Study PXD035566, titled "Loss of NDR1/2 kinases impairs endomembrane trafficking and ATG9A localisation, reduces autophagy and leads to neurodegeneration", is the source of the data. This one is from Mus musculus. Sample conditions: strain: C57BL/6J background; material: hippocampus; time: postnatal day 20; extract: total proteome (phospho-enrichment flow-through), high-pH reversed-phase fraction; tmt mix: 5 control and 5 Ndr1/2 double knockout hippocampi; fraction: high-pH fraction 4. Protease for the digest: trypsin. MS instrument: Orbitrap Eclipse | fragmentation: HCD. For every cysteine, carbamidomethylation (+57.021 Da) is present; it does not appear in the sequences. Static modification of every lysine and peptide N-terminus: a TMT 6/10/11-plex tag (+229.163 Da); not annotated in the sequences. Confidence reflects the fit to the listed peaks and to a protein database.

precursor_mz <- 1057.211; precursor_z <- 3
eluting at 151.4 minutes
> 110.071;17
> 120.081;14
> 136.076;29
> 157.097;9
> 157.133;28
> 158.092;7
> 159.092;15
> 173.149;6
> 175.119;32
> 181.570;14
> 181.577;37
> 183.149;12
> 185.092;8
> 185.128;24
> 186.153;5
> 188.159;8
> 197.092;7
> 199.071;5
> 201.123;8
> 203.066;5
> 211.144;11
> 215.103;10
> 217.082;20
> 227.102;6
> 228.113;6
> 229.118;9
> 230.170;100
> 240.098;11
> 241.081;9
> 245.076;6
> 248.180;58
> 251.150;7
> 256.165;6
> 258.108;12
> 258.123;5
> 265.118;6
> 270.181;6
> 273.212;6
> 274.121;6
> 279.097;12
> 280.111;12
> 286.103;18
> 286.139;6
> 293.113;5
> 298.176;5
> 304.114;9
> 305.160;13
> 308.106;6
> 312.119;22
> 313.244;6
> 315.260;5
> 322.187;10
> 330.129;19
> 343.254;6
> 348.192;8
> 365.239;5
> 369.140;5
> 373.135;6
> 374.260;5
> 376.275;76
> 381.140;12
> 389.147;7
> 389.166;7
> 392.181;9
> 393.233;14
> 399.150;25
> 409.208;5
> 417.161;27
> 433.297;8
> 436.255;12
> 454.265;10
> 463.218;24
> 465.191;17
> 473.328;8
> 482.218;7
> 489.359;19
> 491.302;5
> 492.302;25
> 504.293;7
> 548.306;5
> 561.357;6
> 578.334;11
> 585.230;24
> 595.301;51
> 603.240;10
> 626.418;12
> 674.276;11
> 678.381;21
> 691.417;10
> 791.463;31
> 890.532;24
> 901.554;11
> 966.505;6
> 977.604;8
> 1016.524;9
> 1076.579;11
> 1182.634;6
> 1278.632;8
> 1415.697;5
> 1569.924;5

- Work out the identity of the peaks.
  [(376.275, "y1"), (491.302, "y2"), (578.334, "y3"), (691.417, "y4"), (901.554, "y6"), (393.233, "b1"), (492.302, "b2"), (678.381, "b3"), (791.463, "b4"), (890.532, "b5"), (1182.634, "b7"), (365.239, "a1"), (298.176, "int. PLS"), (392.181, "int. VYE"), (136.076, "imm(Y)"), (159.092, "imm(W)"), (230.170, "cleaved tag")]

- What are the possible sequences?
  YVWLVYEQEQPLSCDEPILSN[Deamidated]K (0.99)

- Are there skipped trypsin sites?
  The peptide contains none.